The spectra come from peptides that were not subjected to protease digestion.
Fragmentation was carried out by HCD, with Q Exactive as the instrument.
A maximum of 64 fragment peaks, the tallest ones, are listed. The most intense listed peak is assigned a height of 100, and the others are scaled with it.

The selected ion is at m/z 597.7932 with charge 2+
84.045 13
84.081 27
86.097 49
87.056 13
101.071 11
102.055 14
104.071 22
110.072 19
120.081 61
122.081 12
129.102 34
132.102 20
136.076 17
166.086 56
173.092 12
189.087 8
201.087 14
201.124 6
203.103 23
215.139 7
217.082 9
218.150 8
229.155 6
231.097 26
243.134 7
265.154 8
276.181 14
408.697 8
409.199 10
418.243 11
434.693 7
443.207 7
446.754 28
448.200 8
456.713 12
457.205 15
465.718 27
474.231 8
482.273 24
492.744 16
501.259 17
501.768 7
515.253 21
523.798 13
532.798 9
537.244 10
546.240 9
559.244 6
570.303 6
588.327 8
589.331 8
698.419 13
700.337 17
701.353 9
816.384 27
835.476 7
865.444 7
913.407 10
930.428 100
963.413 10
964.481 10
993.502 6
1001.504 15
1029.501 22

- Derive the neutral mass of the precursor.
  Using (m/z − 1.00728) × 2, the mass is 1193.572 Da.

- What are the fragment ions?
  166.086 [y1]; 265.154 [y2]; 964.481 [y8]; 231.097 [b2]; 474.231 [b4]; 701.353 [b6]; 816.384 [b7]; 408.697 [b7++]; 930.428 [b8]; 465.718 [b8++]; 1029.501 [b9]; 515.253 [b9++]; 457.205 [b4-NH3]; 913.407 [b8-NH3]; 456.713 [b8-H2O++]; 203.103 [a2]; 1001.504 [a9]; 189.087 [internal-ES-CO]; 217.082 [internal-ES]; 84.045 [immonium E-H2O]; 86.097 [immonium L/I]; 87.056 [immonium N]; 102.055 [immonium E]; 120.081 [immonium F]

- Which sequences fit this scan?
  TESRLNDNVF, probability 99%